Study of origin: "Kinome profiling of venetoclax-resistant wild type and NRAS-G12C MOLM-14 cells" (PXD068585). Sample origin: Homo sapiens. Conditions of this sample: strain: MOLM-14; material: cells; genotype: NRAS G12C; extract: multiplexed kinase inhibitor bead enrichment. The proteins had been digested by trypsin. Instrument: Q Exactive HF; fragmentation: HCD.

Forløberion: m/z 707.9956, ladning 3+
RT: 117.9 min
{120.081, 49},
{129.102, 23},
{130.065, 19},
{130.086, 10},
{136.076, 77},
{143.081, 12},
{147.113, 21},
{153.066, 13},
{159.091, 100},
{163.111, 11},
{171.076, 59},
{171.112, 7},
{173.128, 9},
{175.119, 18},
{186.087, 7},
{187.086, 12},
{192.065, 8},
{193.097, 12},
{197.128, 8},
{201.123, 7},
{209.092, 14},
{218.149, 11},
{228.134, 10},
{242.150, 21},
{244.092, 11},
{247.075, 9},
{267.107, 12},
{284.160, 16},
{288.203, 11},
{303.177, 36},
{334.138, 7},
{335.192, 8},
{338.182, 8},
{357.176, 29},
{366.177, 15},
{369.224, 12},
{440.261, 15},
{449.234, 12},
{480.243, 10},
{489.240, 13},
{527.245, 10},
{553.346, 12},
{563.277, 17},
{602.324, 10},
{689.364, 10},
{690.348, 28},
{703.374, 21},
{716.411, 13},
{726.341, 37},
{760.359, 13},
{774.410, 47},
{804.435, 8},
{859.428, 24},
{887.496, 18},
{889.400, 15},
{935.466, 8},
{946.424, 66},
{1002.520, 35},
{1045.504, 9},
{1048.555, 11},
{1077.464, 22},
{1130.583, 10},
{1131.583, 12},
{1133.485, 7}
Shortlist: {"LGAGQFGEVWMGYYNNSTK": 0.99}
PTMs: none; Chemical formula: C96H136N24O29S; Theoretical neutral mass: 2120.9626 Da; Error: +1.1 ppm; Intensity explained: 45%; Bonds covered: 12 of 18; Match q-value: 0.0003; Order not shown by the fragments: L1-G2, G4-E8, S17-T18
Fragment ions: 147.11 y1; 335.19 y3; 449.23 y4; 563.28 y5; 726.34 y6; 889.40 y7; 946.42 y8; 1077.46 y9; 171.11 b2; 242.15 b3; 760.36 b8; 859.43 b9; 1045.50 b10; 129.10 y1-H2O; 130.09 y1-NH3; 159.09 y3-H2O(2+); 186.09 int(GQ); 334.14 int(FGE); 120.08 imm F; 136.08 imm Y